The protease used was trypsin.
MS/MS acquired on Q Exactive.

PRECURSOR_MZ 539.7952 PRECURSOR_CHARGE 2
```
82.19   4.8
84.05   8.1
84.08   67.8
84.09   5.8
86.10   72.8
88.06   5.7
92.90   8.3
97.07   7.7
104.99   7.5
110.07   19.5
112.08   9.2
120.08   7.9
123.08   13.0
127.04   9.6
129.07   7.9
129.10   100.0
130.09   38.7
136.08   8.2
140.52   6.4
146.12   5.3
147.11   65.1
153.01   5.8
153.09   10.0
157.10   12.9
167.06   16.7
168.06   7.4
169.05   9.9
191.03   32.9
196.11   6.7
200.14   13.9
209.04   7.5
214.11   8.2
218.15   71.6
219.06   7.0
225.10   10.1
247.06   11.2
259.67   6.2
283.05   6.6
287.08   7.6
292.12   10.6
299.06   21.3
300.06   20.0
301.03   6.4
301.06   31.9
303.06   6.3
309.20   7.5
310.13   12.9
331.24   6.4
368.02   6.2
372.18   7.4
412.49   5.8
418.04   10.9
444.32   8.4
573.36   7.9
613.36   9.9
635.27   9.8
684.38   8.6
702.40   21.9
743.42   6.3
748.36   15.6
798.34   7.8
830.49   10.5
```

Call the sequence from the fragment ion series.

Given a precursor m/z of 539.7952 and a charge of 2+, the neutral mass equals 1077.576 Da.

The y ions, taken from the C-terminus, build up from water plus a proton (19.018):
y1 147.11: +128.09 = K
y2 218.15: +71.04 = A
y3 331.24: +113.09 = L/I
y4 444.32: +113.08 = L/I
y5 573.36: +129.04 = E
y6 702.40: +129.04 = E
y7 830.49: +128.09 = K
From the last y ion to the whole peptide (MH+): 248.09 = a mass that would fit M(+15.99) + T

We read the b series from the N-terminus, starting from a proton (1.007):
b? 635.27: +634.26 = residues left unassigned
b? 748.36: +113.09 = L/I
Delta mass, final b ion to full peptide (MH+ minus water): 312.21 = a mass that would fit R + R

Combined: [gap 248.09]KEELLAK. These steps give only the mass of each gap. L = Leu or Ile.

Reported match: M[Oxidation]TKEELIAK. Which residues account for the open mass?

248.09 Da is M[Oxidation]T, whose residues add up to 248.083.
Total: 1077.574 Da calculated, 1077.576 Da from the precursor.

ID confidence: 99%
Ion assignments: 84.05 is immonium E-18; 84.08 is immonium K-17; 86.10 is immonium L/I; 129.10 is y1-18; 130.09 is y1-17; 147.11 is y1; 200.14 is y2-18; 218.15 is y2; 331.24 is y3; 372.18 is int EEL; 444.32 is y4; 573.36 is y5; 635.27 is b5; 702.40 is y6; 748.36 is b6; 830.49 is y7